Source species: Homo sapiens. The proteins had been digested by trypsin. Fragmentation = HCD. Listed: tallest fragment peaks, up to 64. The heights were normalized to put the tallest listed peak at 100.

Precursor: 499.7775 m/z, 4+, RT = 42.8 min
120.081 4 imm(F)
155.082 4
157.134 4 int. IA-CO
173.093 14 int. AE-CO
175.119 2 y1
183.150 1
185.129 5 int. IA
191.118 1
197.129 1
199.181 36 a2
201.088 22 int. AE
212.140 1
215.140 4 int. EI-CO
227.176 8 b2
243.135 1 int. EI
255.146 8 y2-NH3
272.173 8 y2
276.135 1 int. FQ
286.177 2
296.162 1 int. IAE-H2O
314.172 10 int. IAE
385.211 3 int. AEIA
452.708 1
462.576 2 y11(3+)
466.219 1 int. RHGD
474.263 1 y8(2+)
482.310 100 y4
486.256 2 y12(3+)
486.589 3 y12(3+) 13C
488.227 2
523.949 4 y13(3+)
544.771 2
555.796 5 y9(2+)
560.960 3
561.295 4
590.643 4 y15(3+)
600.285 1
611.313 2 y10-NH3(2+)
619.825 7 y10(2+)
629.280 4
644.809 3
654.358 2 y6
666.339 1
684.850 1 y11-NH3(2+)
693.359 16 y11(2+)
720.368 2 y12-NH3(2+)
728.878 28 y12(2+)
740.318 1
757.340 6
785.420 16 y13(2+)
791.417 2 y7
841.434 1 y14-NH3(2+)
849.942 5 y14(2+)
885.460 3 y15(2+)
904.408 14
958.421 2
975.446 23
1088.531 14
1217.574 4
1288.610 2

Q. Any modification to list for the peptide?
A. No, none to report.

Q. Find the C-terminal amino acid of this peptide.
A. R (arginine).

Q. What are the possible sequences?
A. LIAEIAFQYRHGDPIPR - 0.99